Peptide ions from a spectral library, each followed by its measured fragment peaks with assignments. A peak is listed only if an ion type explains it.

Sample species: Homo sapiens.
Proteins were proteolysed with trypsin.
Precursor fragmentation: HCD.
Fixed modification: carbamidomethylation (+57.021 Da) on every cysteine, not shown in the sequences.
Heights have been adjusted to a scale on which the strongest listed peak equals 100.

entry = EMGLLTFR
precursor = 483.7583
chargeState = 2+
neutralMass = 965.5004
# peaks
120.081: 13 = Imm-F
175.119: 19 = y1
233.095: 24 = a2
243.080: 11 = b2-H2O
300.102: 4 = b3-H2O
305.163: 4 = y2-NH3
322.188: 16 = y2
344.715: 4 = y6-H2O++
413.186: 5 = b4-H2O
423.236: 75 = y3
518.307: 5 = y4-H2O
519.298: 4 = y4-NH3
536.321: 100 = y4
706.425: 95 = y6
//
Match probability: 99%

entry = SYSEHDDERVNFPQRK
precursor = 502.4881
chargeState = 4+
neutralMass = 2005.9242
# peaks
147.112: 4 = y1
223.107: 100 = a2
245.076: 5 = internal DE
251.102: 5 = b2
253.092: 5 = internal HD
499.261: 5 = internal ERVN
514.257: 33 = y12+++
528.324: 20 = y4
578.814: 5 = y9-NH3++
586.283: 28 = y14+++
587.333: 26 = y9++
640.635: 10 = y15+++
644.844: 9 = y10++
693.837: 5 = y11-NH3++
702.357: 16 = y11++
702.854: 17 = y11++ 13C
770.885: 15 = y12++
//
Match probability: 99%